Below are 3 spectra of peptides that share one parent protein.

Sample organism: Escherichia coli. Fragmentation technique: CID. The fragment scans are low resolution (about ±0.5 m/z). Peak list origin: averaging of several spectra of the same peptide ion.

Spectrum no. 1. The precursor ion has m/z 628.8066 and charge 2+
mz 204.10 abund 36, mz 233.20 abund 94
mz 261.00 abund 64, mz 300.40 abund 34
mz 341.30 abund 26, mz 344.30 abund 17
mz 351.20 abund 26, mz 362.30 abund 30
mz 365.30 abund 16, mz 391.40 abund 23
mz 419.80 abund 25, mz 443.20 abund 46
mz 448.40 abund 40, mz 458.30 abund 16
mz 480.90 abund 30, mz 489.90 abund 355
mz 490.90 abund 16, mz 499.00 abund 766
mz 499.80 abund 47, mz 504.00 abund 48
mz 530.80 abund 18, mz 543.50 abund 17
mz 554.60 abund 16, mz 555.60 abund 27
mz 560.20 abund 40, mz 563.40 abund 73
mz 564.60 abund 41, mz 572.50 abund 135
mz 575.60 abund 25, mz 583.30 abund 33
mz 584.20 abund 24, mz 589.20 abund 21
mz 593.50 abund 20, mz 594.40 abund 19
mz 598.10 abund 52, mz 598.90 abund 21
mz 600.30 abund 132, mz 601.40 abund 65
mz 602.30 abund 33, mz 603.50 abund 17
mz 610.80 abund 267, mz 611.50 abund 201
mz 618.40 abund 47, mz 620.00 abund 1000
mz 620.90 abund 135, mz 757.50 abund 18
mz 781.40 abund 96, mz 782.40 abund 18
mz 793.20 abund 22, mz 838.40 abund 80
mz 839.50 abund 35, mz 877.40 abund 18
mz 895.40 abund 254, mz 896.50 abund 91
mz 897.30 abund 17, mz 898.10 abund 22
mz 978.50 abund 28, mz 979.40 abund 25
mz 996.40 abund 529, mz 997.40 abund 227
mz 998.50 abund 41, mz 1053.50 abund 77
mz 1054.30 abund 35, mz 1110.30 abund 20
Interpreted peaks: y2 = 204.10 | y3 = 341.30 | y5 = 618.40 | y6 = 781.40 | y7 = 838.40 | y7²⁺ = 419.80 | y8 = 895.40 | y9 = 996.40 | y9²⁺ = 499.00 | y10²⁺ = 572.50 | b3 = 362.30 | b9 = 1053.50 | y5-H2O = 600.30 | y9-H2O = 978.50 | y9-H2O²⁺ = 489.90 | a2 = 233.20 | p-H2O²⁺ = 620.00 | y5-H2O 13C = 601.40 | y6 13C = 782.40 | y7 13C = 839.50 | y8 13C = 896.50 | y9 13C = 997.40 | b9 13C = 1054.30
Suggested sequence: LFTGGYNYHGK
Assignment confidence: almost certain, 99%

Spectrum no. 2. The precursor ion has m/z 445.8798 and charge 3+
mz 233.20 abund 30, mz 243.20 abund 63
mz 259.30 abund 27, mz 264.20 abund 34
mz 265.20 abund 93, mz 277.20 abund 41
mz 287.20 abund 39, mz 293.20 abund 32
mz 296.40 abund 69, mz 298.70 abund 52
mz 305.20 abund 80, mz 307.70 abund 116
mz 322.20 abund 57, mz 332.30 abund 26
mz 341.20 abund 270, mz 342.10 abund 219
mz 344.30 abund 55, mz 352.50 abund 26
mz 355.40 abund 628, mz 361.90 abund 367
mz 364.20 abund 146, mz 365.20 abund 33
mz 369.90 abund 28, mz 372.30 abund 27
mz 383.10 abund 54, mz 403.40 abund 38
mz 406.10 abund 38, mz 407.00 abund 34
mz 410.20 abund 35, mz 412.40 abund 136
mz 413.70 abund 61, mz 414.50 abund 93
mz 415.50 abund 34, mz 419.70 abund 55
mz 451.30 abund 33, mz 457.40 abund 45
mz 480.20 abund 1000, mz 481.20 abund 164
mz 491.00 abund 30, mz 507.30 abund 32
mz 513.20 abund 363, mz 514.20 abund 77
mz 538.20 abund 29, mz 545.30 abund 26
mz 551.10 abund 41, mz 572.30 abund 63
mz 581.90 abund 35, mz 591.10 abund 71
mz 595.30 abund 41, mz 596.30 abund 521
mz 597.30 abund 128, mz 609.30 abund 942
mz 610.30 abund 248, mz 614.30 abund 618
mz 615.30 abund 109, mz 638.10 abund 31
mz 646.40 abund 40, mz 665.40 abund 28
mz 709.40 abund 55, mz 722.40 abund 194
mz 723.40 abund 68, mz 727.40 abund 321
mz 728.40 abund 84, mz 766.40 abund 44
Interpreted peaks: y4 = 480.20 | y5 = 609.30 | y5²⁺ = 305.20 | y6 = 722.40 | y6²⁺ = 361.90 | y7²⁺ = 412.40 | b4 = 513.20 | b5 = 614.30 | b5²⁺ = 307.70 | b6 = 727.40 | b6²⁺ = 364.20 | b10²⁺ = 595.30 | b5-H2O = 596.30 | b6-H2O = 709.40 | b6-H2O²⁺ = 355.40 | y4 13C = 481.20 | b4 13C = 514.20 | b5-H2O 13C = 597.30 | y5 13C = 610.30 | b5 13C = 615.30 | y6 13C = 723.40 | b6 13C = 728.40
Suggested sequence: HEFVTLEGM[Oxidation]EK
Assignment confidence: almost certain, 99%

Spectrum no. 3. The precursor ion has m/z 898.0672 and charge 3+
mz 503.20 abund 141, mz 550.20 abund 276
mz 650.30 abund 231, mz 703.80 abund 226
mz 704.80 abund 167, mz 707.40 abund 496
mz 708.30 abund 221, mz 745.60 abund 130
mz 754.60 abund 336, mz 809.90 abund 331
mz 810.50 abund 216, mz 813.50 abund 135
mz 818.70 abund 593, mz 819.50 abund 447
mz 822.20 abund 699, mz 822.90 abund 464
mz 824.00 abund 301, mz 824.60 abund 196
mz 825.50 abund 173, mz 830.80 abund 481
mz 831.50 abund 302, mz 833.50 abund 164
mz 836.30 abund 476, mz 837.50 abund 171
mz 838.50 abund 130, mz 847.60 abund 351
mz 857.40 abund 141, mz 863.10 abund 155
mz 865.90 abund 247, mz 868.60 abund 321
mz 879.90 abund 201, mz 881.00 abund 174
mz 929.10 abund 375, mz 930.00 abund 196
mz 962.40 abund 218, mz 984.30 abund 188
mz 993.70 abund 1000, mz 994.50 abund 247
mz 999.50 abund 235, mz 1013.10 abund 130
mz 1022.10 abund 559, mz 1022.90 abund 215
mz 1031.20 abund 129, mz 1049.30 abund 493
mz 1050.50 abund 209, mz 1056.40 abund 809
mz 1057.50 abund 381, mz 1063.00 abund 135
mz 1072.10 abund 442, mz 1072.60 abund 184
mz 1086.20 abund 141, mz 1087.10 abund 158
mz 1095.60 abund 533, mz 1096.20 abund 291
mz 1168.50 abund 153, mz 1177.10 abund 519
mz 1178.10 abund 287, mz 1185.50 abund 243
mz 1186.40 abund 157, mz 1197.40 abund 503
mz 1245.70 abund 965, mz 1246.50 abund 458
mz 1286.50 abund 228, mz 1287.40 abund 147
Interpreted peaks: y4 = 503.20 | y5 = 650.30 | y6 = 707.40 | y7 = 836.30 | y8 = 999.50 | y9 = 1056.40 | y10 = 1185.50 | y11 = 1286.50 | y14²⁺ = 822.20 | y15²⁺ = 865.90 | y19²⁺ = 1072.10 | b5 = 550.20 | b8 = 833.50 | b9 = 962.40 | b10 = 1049.30 | b13²⁺ = 703.80 | b14²⁺ = 754.60 | b15²⁺ = 818.70 | b16²⁺ = 847.60 | b17²⁺ = 929.10 | b18²⁺ = 993.70 | b19²⁺ = 1022.10 | b20²⁺ = 1095.60 | b21²⁺ = 1177.10 | b22²⁺ = 1245.70 | b22³⁺ = 830.80 | b23³⁺ = 868.60 | y14-H2O²⁺ = 813.50 | b19-H2O²⁺ = 1013.10 | y6 13C = 708.30 | b10 13C = 1050.50 | y9 13C = 1057.50 | y10 13C = 1186.40 | y11 13C = 1287.40
Suggested sequence: IHAEVPADESPEMTEGYEGFYHLA
Assignment confidence: almost certain, 99%

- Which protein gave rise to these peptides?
  Peptidase T (pepT, P29745).

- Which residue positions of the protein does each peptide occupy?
  IHAEVPADESPEMTEGYEGFYHLA (241-264), LFTGGYNYHGK (371-381), HEFVTLEGMEK (382-392).

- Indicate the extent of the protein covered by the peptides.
  11% of the sequence (46 out of 408 residues).